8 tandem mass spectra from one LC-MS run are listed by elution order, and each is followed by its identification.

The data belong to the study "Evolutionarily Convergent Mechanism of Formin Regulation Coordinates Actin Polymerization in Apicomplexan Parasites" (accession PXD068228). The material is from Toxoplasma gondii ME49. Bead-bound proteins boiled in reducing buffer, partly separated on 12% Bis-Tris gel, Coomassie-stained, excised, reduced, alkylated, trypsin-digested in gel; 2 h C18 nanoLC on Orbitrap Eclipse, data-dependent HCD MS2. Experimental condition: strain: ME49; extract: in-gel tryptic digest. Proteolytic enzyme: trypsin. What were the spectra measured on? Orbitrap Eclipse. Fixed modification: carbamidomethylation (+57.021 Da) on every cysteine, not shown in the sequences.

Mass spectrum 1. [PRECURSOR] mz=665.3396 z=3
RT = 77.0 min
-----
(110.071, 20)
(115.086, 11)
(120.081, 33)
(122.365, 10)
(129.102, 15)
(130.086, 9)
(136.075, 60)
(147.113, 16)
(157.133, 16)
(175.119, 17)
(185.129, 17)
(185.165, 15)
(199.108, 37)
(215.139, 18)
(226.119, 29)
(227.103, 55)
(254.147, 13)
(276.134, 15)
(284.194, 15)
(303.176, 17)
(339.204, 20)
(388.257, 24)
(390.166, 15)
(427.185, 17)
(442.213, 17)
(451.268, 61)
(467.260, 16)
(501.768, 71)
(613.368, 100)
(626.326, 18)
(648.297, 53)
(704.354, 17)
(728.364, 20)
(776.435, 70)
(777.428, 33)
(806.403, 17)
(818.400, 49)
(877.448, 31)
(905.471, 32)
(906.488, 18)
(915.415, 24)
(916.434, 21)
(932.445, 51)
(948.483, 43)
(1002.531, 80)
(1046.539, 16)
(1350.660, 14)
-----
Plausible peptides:
1. LASVCLYGGAPEYPQLQK	90%
Error: -0.5 ppm
Protein match: DEAD/DEAH box helicase domain-containing protein (TGME49_309570, A0A125YHN4)
Protein's organism: Toxoplasma gondii
Stretches of unproven order: L1-A2, S3-L6, Y7-A10, P14-Q15, L16-Q17
Fragment annotation: y1 (147.113); y3 (388.257); y5 (613.368); y6 (776.435); y7 (905.471); y8 (1002.531); y8²⁺ (501.768); y12 (1350.660); b2 (185.129); y1-H2O (129.102); y1-NH3 (130.086); y17-NH3²⁺ (932.445); b3-H2O (254.147); b6-H2O (626.326); a2 (157.133); int PE-CO (199.108); int PQ (226.119); int PE (227.103); int PQL (339.204); int PEY (390.166); int PQLQ (467.260); int PEYPQL (728.364); imm(Y) (136.075)

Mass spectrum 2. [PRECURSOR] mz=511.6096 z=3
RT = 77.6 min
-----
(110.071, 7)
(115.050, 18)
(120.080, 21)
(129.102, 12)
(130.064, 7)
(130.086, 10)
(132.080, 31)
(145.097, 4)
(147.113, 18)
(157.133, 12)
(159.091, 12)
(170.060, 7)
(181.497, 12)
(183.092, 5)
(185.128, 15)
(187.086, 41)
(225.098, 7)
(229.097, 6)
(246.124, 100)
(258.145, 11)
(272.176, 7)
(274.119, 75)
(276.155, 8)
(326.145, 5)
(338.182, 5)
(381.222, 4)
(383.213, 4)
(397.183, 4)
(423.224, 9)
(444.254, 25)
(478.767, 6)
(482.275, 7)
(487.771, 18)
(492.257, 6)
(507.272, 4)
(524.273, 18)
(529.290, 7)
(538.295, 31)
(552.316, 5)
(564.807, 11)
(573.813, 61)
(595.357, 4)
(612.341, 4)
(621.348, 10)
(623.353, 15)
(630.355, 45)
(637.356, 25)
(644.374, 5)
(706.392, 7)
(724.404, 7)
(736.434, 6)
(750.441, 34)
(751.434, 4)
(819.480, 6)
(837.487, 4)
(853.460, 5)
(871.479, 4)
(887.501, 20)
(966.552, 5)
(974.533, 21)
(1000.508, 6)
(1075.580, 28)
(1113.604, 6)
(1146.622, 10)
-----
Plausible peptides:
1. SWIATSHLLTFEK	99%
Error: +2.3 ppm
Protein match: Transmembrane protein (TGME49_311210, S8EUS1)
Protein's organism: Toxoplasma gondii
Stretches of unproven order: S1-W2
Fragment annotation: y1 (147.113); y2 (276.155); y3 (423.224); y4 (524.273); y5 (637.356); y6 (750.441); y7 (887.501); y7²⁺ (444.254); y8 (974.533); y8²⁺ (487.771); y9 (1075.580); y9²⁺ (538.295); y10 (1146.622); y10²⁺ (573.813); y11²⁺ (630.355); b2 (274.119); y1-H2O (129.102); y1-NH3 (130.086); y2-H2O (258.145); y8-H2O²⁺ (478.767); y9-H2O²⁺ (529.290); y10-H2O²⁺ (564.807); y11-H2O²⁺ (621.348); a2 (246.124); int IA-CO (157.133); int IA (185.128); int SH (225.098); int TSH (326.145); int SHL (338.182); int ATSH (397.183); imm(H) (110.071); imm(F) (120.080); imm(W) (159.091)

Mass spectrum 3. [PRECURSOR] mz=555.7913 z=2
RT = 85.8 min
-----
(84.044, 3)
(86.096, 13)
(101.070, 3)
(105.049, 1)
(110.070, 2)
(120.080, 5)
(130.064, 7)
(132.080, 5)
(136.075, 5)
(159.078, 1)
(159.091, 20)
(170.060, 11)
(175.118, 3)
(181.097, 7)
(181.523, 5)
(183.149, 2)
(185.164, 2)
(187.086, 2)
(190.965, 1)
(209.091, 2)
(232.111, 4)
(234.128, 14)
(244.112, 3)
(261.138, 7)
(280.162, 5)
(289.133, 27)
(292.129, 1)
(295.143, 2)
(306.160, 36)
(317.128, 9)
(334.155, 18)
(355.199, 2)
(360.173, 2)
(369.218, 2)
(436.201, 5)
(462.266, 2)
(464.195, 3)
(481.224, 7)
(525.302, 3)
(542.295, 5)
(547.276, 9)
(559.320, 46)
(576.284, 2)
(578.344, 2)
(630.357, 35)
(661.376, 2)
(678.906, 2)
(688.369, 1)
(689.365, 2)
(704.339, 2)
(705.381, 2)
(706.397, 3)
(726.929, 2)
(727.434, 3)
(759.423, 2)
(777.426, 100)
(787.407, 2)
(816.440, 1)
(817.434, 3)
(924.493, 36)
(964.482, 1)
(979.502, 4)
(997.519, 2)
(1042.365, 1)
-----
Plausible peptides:
1. WFFAPLSSR	99%
Error: +2.0 ppm
Protein match: Polypeptide n-acetylgalactosaminyltransferase 12, putative (TGME49_258770, A0A125YYQ7)
Protein's organism: Toxoplasma gondii
Stretches of unproven order: L6-S8
Fragment annotation: y1 (175.118); y4 (462.266); y5 (559.320); y5²⁺ (280.162); y6 (630.357); y7 (777.426); y8 (924.493); b2 (334.155); b3 (481.224); y5-NH3 (542.295); a2 (306.160); parent-NH3²⁺ (547.276); int FF (295.143); imm(L/I) (86.096); imm(F) (120.080); imm(W) (159.091)

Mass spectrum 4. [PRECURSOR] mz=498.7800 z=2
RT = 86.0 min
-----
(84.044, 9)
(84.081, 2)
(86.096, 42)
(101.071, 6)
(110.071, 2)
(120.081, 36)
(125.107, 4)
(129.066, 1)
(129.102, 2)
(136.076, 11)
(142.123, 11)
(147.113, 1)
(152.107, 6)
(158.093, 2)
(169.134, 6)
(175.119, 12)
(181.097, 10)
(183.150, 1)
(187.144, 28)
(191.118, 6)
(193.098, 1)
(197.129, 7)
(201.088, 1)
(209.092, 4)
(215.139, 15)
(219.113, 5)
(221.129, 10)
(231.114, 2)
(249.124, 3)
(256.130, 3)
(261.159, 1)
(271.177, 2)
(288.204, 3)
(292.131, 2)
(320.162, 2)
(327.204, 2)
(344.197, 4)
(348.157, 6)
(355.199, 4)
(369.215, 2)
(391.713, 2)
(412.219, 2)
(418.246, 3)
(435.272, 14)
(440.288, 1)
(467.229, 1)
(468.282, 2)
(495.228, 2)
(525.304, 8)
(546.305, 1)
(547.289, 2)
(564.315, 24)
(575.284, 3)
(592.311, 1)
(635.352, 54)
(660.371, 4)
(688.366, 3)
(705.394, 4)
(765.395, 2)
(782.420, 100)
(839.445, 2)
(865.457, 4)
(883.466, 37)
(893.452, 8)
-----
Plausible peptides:
1. LTFAEFLR	99%
Error: +1.4 ppm
Protein match: Myosin head (Motor domain) domain-containing protein (TGME49_291020, S8F3J9)
Protein's organism: Toxoplasma gondii
Stretches of unproven order: none
Fragment annotation: y1 (175.119); y2 (288.204); y3 (435.272); y4 (564.315); y5 (635.352); y6 (782.420); y6²⁺ (391.713); y7 (883.466); b2 (215.139); y1-NH3 (158.093); y2-NH3 (271.177); y3-NH3 (418.246); y4-H2O (546.305); y4-NH3 (547.289); y6-NH3 (765.395); y7-H2O (865.457); b2-H2O (197.129); b3-H2O (344.197); a2 (187.144); int FA-CO (191.118); int AE (201.088); int FA (219.113); int TF-CO (221.129); int TF-H2O (231.114); int TF (249.124); int FL (261.159); int TFA (320.162); int FAE (348.157); int FAEF (495.228); imm(E-H2O) (84.044); imm(L/I) (86.096); imm(F) (120.081)

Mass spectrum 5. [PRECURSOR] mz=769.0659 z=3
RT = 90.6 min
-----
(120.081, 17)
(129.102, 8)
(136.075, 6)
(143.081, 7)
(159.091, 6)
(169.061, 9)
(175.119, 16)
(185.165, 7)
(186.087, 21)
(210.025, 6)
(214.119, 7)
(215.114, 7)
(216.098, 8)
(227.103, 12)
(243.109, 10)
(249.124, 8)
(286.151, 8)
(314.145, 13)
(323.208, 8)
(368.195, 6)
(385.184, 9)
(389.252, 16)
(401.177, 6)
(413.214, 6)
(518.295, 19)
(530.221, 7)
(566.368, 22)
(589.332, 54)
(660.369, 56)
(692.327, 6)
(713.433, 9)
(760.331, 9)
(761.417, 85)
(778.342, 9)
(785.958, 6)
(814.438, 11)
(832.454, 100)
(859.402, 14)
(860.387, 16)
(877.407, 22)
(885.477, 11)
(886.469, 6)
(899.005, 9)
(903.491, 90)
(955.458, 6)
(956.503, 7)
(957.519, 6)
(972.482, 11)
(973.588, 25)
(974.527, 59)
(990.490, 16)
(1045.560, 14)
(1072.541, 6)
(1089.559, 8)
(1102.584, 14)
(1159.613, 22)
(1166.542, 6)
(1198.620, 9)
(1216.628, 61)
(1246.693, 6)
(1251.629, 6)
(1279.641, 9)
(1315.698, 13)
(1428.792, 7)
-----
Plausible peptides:
1. GQNTETFVLVGGGAAAATAAETLR	99%
Error: +2.1 ppm
Protein match: Pyridine nucleotide-disulfide oxidoreductase domain-containing protein (TGME49_207620, A0A125YZL8)
Protein's organism: Toxoplasma gondii
Stretches of unproven order: G1-Q2, N3-T4, T6-F7, T22-L23
Fragment annotation: y1 (175.119); y3 (389.252); y4 (518.295); y5 (589.332); y6 (660.369); y7 (761.417); y8 (832.454); y9 (903.491); y10 (974.527); y11 (1045.560); y12 (1102.584); y13 (1159.613); y14 (1216.628); y15 (1315.698); y16 (1428.792); b2 (186.087); b4 (401.177); b5 (530.221); b7 (778.342); b8 (877.407); b9 (990.490); b10 (1089.559); y8-H2O (814.438); y9-H2O (885.477); y9-NH3 (886.469); y14-H2O (1198.620); b2-NH3 (169.061); b7-H2O (760.331); b8-H2O (859.402); b8-NH3 (860.387); b9-H2O (972.482); b10-NH3 (1072.541); int AA (143.081); int VGG (214.119); int QN-CO (215.114); int NT (216.098); int QN (243.109); int TF (249.124); imm(F) (120.081)

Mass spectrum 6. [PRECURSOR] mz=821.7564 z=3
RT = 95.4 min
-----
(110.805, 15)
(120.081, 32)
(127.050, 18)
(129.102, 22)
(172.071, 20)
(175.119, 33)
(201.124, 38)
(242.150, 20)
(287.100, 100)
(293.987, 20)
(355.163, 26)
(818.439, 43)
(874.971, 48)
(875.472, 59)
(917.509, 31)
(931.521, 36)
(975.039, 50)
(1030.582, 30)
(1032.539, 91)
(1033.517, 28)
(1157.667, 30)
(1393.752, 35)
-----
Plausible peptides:
1. GNDIDSLLQNPEHLVNTLQGSAK	90%
Error: +2.9 ppm
Protein match: peptidylprolyl isomerase (TGME49_314100, A0A125YVV0)
Protein's organism: Toxoplasma gondii
Stretches of unproven order: G1-N2, L8-N10, P11-H13, N16-K23
Fragment annotation: y8 (818.439); y9 (917.509); y10 (1030.582); y13 (1393.752); y16²⁺ (874.971); y17²⁺ (931.521); y18²⁺ (975.039); y19²⁺ (1032.539); b2 (172.071); b3 (287.100); y1-H2O (129.102); y2-NH3 (201.124); int LQ (242.150); y16²⁺ iso1 (875.472)

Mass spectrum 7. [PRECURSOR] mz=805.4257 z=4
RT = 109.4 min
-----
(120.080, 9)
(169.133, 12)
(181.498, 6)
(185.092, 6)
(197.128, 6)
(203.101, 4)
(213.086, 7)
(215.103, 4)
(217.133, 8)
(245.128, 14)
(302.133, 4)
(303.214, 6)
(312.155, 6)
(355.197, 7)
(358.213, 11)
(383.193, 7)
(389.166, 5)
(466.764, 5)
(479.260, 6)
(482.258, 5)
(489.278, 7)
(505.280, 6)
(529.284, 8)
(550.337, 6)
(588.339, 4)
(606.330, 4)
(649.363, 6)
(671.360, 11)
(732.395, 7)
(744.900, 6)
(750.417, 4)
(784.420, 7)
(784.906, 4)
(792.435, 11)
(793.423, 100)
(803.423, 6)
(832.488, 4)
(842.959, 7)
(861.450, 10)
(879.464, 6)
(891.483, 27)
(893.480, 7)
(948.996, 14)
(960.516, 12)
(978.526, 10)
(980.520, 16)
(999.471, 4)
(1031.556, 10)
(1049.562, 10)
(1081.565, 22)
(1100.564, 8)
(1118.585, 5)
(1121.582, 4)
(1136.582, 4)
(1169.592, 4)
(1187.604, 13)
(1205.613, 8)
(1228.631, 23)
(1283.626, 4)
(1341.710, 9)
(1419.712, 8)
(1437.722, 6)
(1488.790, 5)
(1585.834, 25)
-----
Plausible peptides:
1. ETGLVIHEVASSVDPVPFLFTSTGFVADRK	99%
Error: +2.4 ppm
Protein match: Lipase (TGME49_262400, S8F4M1)
Protein's organism: Toxoplasma gondii
Stretches of unproven order: E1-H7, S12-V13, G24-F25, A27-D28, R29-K30
Fragment annotation: y2 (303.214); y4 (489.278); y5 (588.339); y7 (792.435); y8 (893.480); y9 (980.520); y10 (1081.565); y11 (1228.631); y12 (1341.710); y12²⁺ (671.360); y13 (1488.790); y13²⁺ (744.900); y14 (1585.834); y14²⁺ (793.423); y14³⁺ (529.284); y15²⁺ (842.959); y16²⁺ (891.483); y17²⁺ (948.996); b7 (750.417); b8 (879.464); b9 (978.526); b10 (1049.562); b11 (1136.582); b14 (1437.722); y14-H2O²⁺ (784.420); y14-NH3²⁺ (784.906); b2-H2O (213.086); b4-H2O (383.193); b5-H2O (482.258); b7-H2O (732.395); b8-H2O (861.450); b9-H2O (960.516); b10-H2O (1031.556); b11-H2O (1118.585); b12-H2O (1205.613); b14-H2O (1419.712); a2 (203.101); int PV-CO (169.133); int PV (197.128); int VD (215.103); int PF-CO (217.133); int PF (245.128); int SVD (302.133); int VDP (312.155); int PFL (358.213); int SSVD (389.166); int VIHE (479.260); int PFLF (505.280); int PFLFT (606.330); imm(F) (120.080)

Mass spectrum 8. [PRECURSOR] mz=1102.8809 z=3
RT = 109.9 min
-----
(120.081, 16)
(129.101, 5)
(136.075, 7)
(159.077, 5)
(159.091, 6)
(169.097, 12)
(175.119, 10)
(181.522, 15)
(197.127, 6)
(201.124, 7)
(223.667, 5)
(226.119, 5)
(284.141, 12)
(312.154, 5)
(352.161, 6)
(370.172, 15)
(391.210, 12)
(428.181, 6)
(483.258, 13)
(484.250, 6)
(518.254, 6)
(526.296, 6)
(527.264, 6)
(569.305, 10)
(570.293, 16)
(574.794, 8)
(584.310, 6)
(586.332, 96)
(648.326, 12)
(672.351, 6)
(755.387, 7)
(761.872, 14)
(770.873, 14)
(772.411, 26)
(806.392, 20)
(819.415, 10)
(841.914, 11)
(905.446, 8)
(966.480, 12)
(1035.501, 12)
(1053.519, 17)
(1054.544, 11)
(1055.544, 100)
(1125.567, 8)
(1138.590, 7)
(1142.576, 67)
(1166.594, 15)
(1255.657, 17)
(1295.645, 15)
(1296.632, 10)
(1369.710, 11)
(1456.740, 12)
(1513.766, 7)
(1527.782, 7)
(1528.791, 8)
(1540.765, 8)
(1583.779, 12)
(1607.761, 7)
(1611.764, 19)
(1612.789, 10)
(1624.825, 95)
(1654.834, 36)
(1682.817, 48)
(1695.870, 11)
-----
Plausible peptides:
1. AYRPPSFFSLESSAAAPASNLSPWWPGSGIR	99%
Error: -1.5 ppm
Protein match: Transmembrane protein (TGME49_258860, A0A125YTH2)
Protein's organism: Toxoplasma gondii
Stretches of unproven order: A1-R3, P4-S6, S12-A14, P23-W24, P26-I30
Fragment annotation: y1 (175.119); y6 (586.332); y7 (772.411); y9 (1055.544); y10 (1142.576); y11 (1255.657); y12 (1369.710); y13 (1456.740); y14 (1527.782); y15 (1624.825); y16 (1695.870); b3 (391.210); b6 (672.351); b7 (819.415); b8 (966.480); b9 (1053.519); b9²⁺ (527.264); b10 (1166.594); b11 (1295.645); b11²⁺ (648.326); b14 (1540.765); b14²⁺ (770.873); b15 (1611.764); b15²⁺ (806.392); b16 (1682.817); b16²⁺ (841.914); y6-NH3 (569.305); y7-NH3 (755.387); y10-NH3 (1125.567); b9-H2O (1035.501); b9-H2O²⁺ (518.254); b10-H2O²⁺ (574.794); b14-H2O²⁺ (761.872); a15 (1583.779); a16 (1654.834); int SA (159.077); int AP (169.097); int SL (201.124); int PW (284.141); int PASN (370.172); int PASNL (483.258); int PASNLS (570.293); imm(F) (120.081); imm(Y) (136.075); imm(W) (159.091); y14 iso1 (1528.791)